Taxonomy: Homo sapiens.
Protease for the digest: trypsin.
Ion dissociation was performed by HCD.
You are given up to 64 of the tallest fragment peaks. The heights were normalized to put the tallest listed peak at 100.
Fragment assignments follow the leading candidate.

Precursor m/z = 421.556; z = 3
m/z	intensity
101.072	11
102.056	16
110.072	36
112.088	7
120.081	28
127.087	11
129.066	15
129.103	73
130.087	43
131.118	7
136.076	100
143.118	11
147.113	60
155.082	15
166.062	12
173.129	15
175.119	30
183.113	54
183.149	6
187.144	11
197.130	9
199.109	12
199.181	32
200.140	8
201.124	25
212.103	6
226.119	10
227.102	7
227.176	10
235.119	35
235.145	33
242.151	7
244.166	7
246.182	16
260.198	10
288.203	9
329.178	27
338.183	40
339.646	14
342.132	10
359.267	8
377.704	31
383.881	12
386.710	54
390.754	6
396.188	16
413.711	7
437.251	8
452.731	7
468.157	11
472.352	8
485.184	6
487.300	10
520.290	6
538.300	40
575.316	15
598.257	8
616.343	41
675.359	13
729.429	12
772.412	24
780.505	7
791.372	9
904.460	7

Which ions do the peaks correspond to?
mz,ion
175.119,y1
338.183,y2
437.251,y3
538.300,y4
675.359,y5
772.412,y6
386.710,y6^2+
413.711,b7^2+
520.290,y4-18
329.178,y5-18^2+
377.704,y6-18^2+
102.056,a1
201.124,a2
110.072,H immonium
112.088,R-17 immonium
136.076,Y immonium

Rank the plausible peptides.
EVYVPHTVYR - 0.99
Apparently also in the isolation window: IPEDQHALLVK (3+, m/z 421.57): y1 147.113, y2 246.182, y3 359.267, y4 472.352, b7 791.372, b8 904.460